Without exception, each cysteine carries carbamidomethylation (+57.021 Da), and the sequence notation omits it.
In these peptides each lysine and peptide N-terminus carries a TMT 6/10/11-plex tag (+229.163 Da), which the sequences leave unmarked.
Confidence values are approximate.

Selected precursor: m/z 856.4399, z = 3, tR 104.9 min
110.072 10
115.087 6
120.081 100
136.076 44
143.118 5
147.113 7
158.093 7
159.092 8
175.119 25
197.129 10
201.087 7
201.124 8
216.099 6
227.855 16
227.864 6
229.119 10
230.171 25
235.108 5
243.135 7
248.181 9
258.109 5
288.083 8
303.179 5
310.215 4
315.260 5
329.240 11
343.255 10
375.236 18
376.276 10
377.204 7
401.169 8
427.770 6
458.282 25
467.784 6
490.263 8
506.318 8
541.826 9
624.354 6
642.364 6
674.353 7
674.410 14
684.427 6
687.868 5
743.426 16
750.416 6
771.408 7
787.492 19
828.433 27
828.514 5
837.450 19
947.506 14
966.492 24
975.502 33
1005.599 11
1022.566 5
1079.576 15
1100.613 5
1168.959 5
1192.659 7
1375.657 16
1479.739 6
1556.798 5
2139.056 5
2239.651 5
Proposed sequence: VEPSEGFIDGDLIESFLDLSR - 99%
Mods: only the fixed ones | Bond coverage: 15 of 20 | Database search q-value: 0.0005 | Source protein: DNA damage-binding protein 1 (pic, Q9XYZ5) | Residues: 1083-1103 | Precursor neutral mass: 2566.298 Da
Fragment matches: 120.081 = imm(F); 158.093 = y1-NH3; 175.119 = y1; 201.124 = internal LS; 229.119 = internal ID; 230.171 = cleaved tag; 235.108 = internal SF; 243.135 = internal IE; 288.083 = internal DGD; 329.240 = b1; 375.236 = y3; 401.169 = internal IDGD; 458.282 = b2; 490.263 = y4; 624.354 = b4-H2O; 642.364 = b4; 750.416 = y6; 771.408 = b5; 828.433 = b6; 837.450 = y7; 947.506 = a7; 966.492 = y8; 975.502 = b7; 1079.576 = y9; 1192.659 = y10; 1375.657 = b11; 1479.739 = y13

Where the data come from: The sample analysed here came from Drosophila melanogaster. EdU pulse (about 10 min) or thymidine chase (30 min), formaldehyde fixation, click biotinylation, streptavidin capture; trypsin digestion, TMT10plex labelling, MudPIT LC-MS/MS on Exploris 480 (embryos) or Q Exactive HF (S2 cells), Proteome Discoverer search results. Experimental condition: extract: iPOND streptavidin pull-down of EdU-labelled nascent chromatin; multiplexed conditions: EdU pulse and thymidine chase replicates. Proteins were proteolysed with trypsin. The fragments were produced by HCD.